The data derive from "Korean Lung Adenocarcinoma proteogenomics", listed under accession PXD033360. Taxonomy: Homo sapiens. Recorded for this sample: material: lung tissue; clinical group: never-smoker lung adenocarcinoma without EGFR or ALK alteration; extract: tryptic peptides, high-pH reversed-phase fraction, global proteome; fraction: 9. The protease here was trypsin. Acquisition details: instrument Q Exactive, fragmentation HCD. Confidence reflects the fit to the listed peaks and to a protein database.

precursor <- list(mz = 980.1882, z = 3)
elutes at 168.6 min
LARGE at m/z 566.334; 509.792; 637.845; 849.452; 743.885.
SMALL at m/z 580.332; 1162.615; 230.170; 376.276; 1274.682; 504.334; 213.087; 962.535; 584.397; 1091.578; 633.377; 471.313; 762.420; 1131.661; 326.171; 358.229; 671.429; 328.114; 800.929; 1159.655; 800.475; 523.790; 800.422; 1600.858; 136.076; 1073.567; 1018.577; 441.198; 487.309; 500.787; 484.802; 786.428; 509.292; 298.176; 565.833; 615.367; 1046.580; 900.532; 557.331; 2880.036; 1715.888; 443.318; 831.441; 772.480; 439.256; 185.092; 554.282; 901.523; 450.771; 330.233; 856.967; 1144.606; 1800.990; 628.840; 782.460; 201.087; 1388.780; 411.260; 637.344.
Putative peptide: (tmt)-QILSEM(ox)YIDPDLLAELSEEQK(tmt)
Est. probability: 99%
Mods: a TMT 6/10/11-plex tag on the N-terminus, oxidation on M6 and a TMT 6/10/11-plex tag on K21
Error: +4.4 ppm
Bonds covered: 16 of 20
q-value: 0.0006
Protein match: SH2 domain-containing protein 4A (SH2D4A, Q9H788)
Position in protein: 4-24
Protein's organism: Homo sapiens
Measured neutral mass: 2937.543 Da
Order not shown by the fragments: M6-I8, P10-D11
Peak annotations: 376.276 y(1), 504.334 y(2), 633.377 y(3), 762.420 y(4), 849.452 y(5), 962.535 y(6), 1091.578 y(7), 1162.615 y(8), 1388.780 y(10), 1600.858 y(12), 800.929 y(12)^2, 1715.888 y(13), 358.229 b(1), 471.313 b(2), 584.397 b(3), 671.429 b(4), 800.475 b(5), 487.309 y(2)-17, 615.367 y(3)-18, 831.441 y(5)-18, 1073.567 y(7)-18, 1144.606 y(8)-18, 782.460 b(5)-18, 1159.655 b(8)-64, 1274.682 b(9)-64, 330.233 a(1), 443.318 a(2), 772.480 a(5), 326.171 IDP internal, 328.114 DPD internal, 439.256 PDLL internal, 441.198 IDPD internal, 136.076 immonium Y, 230.170 intact tag